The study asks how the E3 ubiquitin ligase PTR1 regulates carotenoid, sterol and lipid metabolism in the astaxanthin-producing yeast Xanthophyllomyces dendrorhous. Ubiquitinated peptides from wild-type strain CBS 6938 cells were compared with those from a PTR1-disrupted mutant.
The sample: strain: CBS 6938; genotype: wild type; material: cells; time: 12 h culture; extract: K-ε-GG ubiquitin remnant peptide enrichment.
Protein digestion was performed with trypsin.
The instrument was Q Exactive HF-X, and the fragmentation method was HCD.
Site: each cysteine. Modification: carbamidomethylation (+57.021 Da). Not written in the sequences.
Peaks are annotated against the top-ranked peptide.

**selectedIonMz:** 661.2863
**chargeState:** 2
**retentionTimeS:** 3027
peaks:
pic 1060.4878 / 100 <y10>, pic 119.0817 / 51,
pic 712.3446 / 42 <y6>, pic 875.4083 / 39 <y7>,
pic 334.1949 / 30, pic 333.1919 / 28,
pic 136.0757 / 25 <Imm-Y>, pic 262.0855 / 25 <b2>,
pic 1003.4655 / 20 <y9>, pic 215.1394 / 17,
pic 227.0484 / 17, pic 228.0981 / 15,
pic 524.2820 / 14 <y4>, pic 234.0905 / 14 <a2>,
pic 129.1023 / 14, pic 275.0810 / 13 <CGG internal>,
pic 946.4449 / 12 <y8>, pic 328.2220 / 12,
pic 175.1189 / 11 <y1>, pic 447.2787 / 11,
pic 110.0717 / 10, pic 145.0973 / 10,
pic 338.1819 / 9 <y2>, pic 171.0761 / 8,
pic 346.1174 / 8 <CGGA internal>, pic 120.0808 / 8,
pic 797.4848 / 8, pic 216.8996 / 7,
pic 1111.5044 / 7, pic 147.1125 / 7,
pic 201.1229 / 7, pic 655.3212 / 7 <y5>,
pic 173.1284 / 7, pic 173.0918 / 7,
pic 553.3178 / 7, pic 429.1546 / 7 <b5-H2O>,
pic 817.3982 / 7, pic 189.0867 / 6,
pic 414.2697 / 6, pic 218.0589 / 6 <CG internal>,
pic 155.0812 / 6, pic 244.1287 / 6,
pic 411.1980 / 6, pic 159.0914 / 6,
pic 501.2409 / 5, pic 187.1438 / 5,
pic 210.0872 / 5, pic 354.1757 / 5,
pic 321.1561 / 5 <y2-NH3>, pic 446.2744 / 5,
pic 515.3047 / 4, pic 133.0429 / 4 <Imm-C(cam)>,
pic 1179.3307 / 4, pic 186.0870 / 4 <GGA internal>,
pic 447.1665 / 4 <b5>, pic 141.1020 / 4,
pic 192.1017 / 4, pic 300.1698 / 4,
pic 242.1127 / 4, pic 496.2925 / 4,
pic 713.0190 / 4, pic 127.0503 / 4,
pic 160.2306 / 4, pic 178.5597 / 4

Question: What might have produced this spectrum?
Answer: TCGGAYGMSVYR - very strong

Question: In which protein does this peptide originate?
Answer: Beta-1,6-N-acetylglucosaminyltransferase, contains WSC domain (A0A0F7SHT6), residues 512 to 523.

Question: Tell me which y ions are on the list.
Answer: y1, y2, y4, y5, y6, y7, y8, y9 and y10.

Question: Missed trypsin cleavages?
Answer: Count: 0.